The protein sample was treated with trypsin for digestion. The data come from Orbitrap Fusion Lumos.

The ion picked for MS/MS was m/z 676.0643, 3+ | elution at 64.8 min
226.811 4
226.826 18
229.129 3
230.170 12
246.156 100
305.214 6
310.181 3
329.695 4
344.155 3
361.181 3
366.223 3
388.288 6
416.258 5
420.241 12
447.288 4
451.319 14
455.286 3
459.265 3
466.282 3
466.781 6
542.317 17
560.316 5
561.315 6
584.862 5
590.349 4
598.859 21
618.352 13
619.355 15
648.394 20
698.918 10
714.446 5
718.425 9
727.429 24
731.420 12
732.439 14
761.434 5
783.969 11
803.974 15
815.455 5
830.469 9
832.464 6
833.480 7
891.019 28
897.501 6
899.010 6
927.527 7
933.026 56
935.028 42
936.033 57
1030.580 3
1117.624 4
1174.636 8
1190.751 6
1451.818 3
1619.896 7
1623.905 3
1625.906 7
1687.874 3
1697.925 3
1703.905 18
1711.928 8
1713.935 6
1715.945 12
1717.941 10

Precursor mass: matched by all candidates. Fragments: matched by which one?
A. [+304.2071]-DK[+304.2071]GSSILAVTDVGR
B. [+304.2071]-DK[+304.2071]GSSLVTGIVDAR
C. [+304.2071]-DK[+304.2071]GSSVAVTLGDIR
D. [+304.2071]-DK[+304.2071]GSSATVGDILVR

B
The matched b and y ions number 9 for A, 16 for B, 9 for C and 7 for D.

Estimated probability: 99%
What each peak is: {"246.156": "y2", "361.181": "y3", "830.469": "y8", "1030.580": "y10", "1117.624": "y11", "1174.636": "y12", "803.974": "y13++", "420.241": "b1", "455.286": "b3++", "542.317": "b5++", "598.859": "b6++", "648.394": "b7++", "698.918": "b8++", "727.429": "b9++", "783.969": "b10++", "891.019": "b12++", "229.129": "y2-NH3", "344.155": "y3-NH3", "590.349": "b6-NH3++", "718.425": "b9-H2O++", "305.214": "cleaved tag"}